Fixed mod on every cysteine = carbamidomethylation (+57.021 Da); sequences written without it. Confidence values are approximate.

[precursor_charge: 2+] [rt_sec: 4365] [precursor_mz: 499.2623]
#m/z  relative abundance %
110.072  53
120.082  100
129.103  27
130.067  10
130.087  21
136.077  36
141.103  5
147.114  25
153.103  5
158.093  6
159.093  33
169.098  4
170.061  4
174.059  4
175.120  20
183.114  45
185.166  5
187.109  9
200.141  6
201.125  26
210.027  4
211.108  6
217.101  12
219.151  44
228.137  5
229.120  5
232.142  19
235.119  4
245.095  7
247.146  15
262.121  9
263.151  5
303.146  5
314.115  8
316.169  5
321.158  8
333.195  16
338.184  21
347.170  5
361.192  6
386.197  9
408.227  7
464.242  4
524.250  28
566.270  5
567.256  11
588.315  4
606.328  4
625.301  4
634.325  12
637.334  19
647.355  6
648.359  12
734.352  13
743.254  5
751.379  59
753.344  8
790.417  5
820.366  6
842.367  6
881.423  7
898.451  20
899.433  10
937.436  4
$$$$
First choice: VFNLGEYR (confident, 99%)
Chemical formula: C46H68N12O13; Monoisotopic mass: 996.5029 Da; Mass error: +7.2 ppm; Explained intensity: 47%; Cleavages seen: 6 of 7; Measured neutral mass: 996.510 Da; Residues whose order the peaks leave open: G5-E6
Fragment annotation:
120.082	Imm-F
136.077	Imm-Y
158.093	y1-NH3
175.120	y1
200.141	internal NL-CO
219.151	a2
228.137	internal NL
247.146	b2
262.121	internal FN
321.158	y2-NH3
333.195	a3
338.184	y2
361.192	b3
524.250	y4
637.334	y5
734.352	y6-NH3
751.379	y6
881.423	y7-NH3
898.451	y7

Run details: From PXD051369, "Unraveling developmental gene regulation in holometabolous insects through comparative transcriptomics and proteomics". The origin of the sample is Bombyx mori. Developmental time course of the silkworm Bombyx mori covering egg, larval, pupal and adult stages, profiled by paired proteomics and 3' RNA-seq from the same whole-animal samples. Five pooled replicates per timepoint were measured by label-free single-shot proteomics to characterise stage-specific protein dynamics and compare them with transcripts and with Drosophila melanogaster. Experimental condition: material: whole animal; time: egg, freshly laid (white); stage: egg. The protease used was trypsin. Recorded with HCD fragmentation (instrument: Orbitrap Exploris 480).